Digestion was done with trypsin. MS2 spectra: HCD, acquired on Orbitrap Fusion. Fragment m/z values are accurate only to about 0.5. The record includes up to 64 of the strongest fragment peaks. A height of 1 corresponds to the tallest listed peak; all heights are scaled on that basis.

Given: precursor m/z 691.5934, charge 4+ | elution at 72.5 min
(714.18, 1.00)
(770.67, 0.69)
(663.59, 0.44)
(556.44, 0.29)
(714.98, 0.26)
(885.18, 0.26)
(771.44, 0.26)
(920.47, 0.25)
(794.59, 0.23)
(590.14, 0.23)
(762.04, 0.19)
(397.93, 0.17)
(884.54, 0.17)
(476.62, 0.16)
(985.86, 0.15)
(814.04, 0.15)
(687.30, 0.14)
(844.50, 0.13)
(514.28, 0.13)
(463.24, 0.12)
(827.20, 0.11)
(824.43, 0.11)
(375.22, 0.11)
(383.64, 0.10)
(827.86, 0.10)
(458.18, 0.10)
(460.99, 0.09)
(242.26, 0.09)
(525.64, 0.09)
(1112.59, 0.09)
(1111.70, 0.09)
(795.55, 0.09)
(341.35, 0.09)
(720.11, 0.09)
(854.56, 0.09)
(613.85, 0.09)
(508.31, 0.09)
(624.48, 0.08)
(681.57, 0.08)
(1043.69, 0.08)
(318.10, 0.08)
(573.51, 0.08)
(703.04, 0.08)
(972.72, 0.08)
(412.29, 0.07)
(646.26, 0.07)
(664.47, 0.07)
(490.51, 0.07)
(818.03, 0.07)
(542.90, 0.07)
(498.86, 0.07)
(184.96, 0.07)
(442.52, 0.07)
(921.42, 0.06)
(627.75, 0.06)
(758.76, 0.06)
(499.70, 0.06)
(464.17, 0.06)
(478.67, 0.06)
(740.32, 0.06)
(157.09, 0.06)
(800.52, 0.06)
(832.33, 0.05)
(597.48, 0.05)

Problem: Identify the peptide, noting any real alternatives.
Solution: ASHPC[+57.0215]QIMADLLTFEEHRGPIQGR
Assignment confidence: 0.99

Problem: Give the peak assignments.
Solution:
mz,ion
920.47,y8
460.99,y8 2+
663.59,y11 2+ +FEE
714.18,y12 2+ +T
476.62,y12 3+
770.67,y13 2+ +L
514.28,y13 3+
827.20,y14 2+ +L
884.54,y15 2+ +D
613.85,y16 3+ +A
985.86,y17 2+ +M
341.35,b6 2+
397.93,b7 2+ +I
463.24,b8 2+ +M
498.86,b9 2+ +A
556.44,b10 2+ +D
720.11,b13 2+ +LLT
157.09,y1-H2O
375.22,b4-H2O
590.14,y15 3+ or y10 2+
687.30,precursor-H2O 4+
921.42,y8 13C

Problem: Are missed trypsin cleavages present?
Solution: 1 altogether: after R18.

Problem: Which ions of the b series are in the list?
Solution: b6, b7, b8, b9, b10 and b13.

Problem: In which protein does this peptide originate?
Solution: Ornithine carbamoyltransferase (argF, A0AAX3WCY3), residues 140 to 163.